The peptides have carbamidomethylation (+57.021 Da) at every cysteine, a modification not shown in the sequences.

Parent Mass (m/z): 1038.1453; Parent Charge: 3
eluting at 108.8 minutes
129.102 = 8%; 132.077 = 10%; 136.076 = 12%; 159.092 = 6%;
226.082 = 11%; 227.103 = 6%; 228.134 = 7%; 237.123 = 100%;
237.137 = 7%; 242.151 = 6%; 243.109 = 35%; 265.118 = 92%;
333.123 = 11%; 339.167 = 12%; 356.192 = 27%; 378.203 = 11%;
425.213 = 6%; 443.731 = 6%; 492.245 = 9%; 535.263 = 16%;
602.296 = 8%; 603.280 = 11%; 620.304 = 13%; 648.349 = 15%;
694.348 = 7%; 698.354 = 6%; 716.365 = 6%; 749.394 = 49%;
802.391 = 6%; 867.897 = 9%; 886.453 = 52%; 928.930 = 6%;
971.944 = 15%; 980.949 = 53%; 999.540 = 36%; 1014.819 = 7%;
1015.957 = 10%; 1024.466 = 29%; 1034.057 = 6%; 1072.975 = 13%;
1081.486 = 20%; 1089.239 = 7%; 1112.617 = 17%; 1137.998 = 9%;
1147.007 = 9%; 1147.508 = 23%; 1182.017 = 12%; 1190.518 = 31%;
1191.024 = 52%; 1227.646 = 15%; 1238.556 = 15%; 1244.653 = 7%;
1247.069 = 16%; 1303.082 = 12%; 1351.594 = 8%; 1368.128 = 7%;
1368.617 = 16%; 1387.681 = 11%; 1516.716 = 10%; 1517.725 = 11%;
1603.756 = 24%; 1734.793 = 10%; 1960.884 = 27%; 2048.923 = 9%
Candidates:
#1 TYINQLSMNSPEMSECDILHTLRWSS [confident]
Molecular formula: C132H206N36O45S3
Monoisotopic mass: 3111.4100 Da
Mass error: +1.3 ppm
Explained intensity: 87%
Bond coverage: 20 of 25
Cleavage: one end was not made by the enzyme
Residues whose order the peaks leave open: T1-Y2, P11-E12, R23-S26
Peak identities: 136.08 [imm(Y)], 159.09 [imm(W)], 227.10 [PE internal], 228.13 [IN internal], 237.12 [a2], 242.15 [QL internal], 243.11 [NQ internal], 265.12 [b2], 333.12 [SMN internal], 356.19 [INQ internal], 378.20 [b3], 443.73 [y7²⁺], 492.25 [b4], 535.26 [y4], 602.30 [b5-H2O], 603.28 [b5-NH3], 620.30 [b5], 648.35 [y5], 694.35 [y11²⁺], 716.37 [b6-NH3], 749.39 [y6], 867.90 [y14²⁺], 886.45 [y7], 971.94 [y16-H2O²⁺], 980.95 [y16²⁺], 999.54 [y8], 1015.96 [y17-NH3²⁺], 1024.47 [y17²⁺], 1072.98 [y18-NH3²⁺], 1081.49 [y18²⁺], 1112.62 [y9], 1138.00 [y19-H2O²⁺], 1147.01 [y19²⁺], 1147.51 [y19²⁺+i], 1182.02 [y20-NH3²⁺], 1190.52 [y20²⁺], 1191.02 [y20²⁺+i], 1227.65 [y10], 1238.56 [y21-NH3²⁺], 1247.07 [y21²⁺], 1368.13 [y23²⁺], 1387.68 [y11], 1516.72 [y12], 1517.73 [y12+i], 1603.76 [y13], 1734.79 [y14], 1960.88 [y16]

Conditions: Digestion: trypsin. Run on Orbitrap Exploris 480, fragmented with HCD.